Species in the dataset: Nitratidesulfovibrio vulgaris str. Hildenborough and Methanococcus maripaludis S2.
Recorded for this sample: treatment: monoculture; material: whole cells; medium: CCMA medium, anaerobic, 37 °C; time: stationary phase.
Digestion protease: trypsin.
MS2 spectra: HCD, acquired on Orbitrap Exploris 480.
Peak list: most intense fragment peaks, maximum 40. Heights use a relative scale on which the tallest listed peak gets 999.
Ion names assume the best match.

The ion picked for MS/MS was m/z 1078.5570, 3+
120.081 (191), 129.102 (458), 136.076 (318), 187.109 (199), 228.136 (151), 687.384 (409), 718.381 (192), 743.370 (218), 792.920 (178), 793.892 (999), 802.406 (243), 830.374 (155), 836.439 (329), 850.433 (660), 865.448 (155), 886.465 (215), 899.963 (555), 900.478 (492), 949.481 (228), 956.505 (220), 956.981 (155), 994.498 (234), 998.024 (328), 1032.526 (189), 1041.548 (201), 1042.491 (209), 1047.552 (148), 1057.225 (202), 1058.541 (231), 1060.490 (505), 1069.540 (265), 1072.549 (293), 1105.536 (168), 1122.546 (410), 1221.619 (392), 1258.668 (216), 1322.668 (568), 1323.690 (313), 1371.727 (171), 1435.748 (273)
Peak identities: 793.892: b14++, 850.433: b15++, 1322.668: y11, 899.963: b16++, 129.102: y1-H2O, 1122.546: y9, 1221.619: y10, 998.024: b18-H2O++, 136.076: immonium Y, 1072.549: precursor-H2O+++, 1435.748: y12, 994.498: y8, 956.505: b17++, 1258.668: y11-CH4SO, 1057.225: precursor-CH4SO+++, 187.109: a2, 718.381: y12++, 1105.536: y9-NH3, 865.448: y7, 228.136: VQ internal, 1047.552: b19-H2O++
ID: DVYSGLDKHLIETDLVLTVQEDITNM(ox)KK (90%)
Modified residues: oxidation on M26
Chemical formula: C141H233N35O49S
Calculated monoisotopic mass: 3232.6537 Da
Error: -1.4 ppm
Protein match: Small ribosomal subunit protein uS13 (rps13, Q6LXN1)
Residues: 86-113